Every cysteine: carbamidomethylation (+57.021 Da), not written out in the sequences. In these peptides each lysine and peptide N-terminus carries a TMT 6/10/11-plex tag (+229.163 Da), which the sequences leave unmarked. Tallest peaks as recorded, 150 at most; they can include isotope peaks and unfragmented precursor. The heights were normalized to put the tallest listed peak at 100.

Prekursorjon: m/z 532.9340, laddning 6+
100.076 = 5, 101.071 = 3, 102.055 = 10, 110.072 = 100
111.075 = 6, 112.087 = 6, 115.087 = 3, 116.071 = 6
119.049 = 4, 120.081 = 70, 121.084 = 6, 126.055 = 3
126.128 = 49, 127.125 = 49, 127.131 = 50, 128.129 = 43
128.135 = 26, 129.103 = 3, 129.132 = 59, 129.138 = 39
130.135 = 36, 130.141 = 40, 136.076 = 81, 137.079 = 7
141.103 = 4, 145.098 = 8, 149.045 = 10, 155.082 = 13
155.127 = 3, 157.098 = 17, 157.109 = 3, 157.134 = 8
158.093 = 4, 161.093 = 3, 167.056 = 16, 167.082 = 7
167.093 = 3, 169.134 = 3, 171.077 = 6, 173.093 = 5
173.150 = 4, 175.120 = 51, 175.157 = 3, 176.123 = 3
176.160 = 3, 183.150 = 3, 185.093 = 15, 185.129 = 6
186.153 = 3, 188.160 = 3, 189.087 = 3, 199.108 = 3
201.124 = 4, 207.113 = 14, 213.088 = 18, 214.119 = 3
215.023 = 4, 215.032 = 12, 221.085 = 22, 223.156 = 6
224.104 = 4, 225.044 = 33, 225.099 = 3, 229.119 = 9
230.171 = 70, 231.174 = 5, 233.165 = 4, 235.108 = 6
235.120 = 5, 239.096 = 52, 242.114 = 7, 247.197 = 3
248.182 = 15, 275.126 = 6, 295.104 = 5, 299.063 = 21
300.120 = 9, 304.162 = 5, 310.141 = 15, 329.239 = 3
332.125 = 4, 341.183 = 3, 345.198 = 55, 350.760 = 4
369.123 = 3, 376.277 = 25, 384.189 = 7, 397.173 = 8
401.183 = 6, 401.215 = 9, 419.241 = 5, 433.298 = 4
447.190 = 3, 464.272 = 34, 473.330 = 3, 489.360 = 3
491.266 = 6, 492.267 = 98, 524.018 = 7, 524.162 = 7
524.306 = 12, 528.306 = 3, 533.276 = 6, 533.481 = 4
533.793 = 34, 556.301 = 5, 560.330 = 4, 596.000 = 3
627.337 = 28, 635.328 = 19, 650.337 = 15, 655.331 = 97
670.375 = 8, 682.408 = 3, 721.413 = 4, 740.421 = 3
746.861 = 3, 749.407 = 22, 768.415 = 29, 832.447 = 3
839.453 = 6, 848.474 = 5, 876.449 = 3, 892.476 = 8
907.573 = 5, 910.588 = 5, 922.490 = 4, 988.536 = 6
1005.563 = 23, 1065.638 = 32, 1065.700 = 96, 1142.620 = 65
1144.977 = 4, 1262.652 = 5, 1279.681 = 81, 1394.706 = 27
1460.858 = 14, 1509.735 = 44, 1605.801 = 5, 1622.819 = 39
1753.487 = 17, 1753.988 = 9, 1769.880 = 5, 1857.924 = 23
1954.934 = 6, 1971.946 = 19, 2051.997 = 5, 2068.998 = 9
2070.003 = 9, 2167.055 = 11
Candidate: DFYLATSPPDSFLDDHHLTRPHPER
Match probability: 99%
Modified residues: only the fixed ones; Chemical formula: C141[13C]4H211N38[15N]O43; Theoretical neutral mass: 3191.5628 Da; Precursor mass error: -0.8 ppm; Intensity explained: 71%; Cleavages seen: 19 of 24; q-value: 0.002; Protein: 5'-AMP-activated protein kinase catalytic subunit alpha-1 (PRKAA1, Q13131); Protein positions: 350-374; Protein's organism: Homo sapiens; Stretches of unproven order: T6-P8, D10-S11, T19-R20, P21-H22
Peaks accounted for: immonium E (102.055) | immonium H (110.072) | immonium H 13C (111.075) | immonium R-NH3 (112.087) | immonium F (120.081) | immonium F 13C (121.084) | tag reporter (126.128) | tag reporter (127.125) | tag reporter (127.131) | tag reporter (128.129) | tag reporter (128.135) | tag reporter (129.132) | tag reporter (129.138) | tag reporter (130.135) | tag reporter (130.141) | immonium Y (136.076) | immonium Y 13C (137.079) | AT-CO internal (145.098) | AT-H2O internal (155.082) | SP-CO internal (157.098) | y1-H2O (157.109) | LA-CO internal (157.134) | y1-NH3 (158.093) | TS-CO internal (161.093) | SP-H2O internal (167.082) | TS-H2O internal (171.077) | AT internal (173.093) | y1 (175.120) | y1 13C (176.123) | SP internal (185.093) | LA internal (185.129) | TS internal (189.087) | LD-CO internal (201.124) | SF-CO internal (207.113) | PD internal (213.088) | LD internal (229.119) | cleaved tag (230.171) | cleaved tag 13C (231.174) | SF internal (235.108) | PH internal (235.120) | HH internal (275.126) | PDS internal (300.120) | y2 (304.162) | PPD internal (310.141) | b1 (345.198) | y3-NH3 (384.189) | SPPD internal (397.173) | y3 (401.215) | PDSF internal (447.190) | a2 (464.272) | b2 (492.267) | a3 (627.337) | y5 (635.328) | b3 (655.331) | a4 (740.421) | y12-NH3++ (746.861) | b4 (768.415) | b5 (839.453) | y14-H2O++ (876.449) | y7 (892.476) | b6-H2O (922.490) | y8-NH3 (988.536) | y8 (1005.563) | y9 (1142.620) | y10-NH3 (1262.652) | y10 (1279.681) | y11 (1394.706) | y12 (1509.735) | y13-NH3 (1605.801) | y13 (1622.819) | y14 (1769.880) | y16-NH3 (1954.934) | y16 (1971.946) | y17 (2068.998) | y17 13C (2070.003)

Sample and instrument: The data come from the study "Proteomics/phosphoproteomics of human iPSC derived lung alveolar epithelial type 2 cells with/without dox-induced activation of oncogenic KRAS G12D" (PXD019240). The sample was sourced from Homo sapiens. Protease for the digest: trypsin. Tandem mass spectra were obtained on Q Exactive HF-X. Peaks come from MaxQuant's processed lists, in which most multiply charged fragments are given as 1+.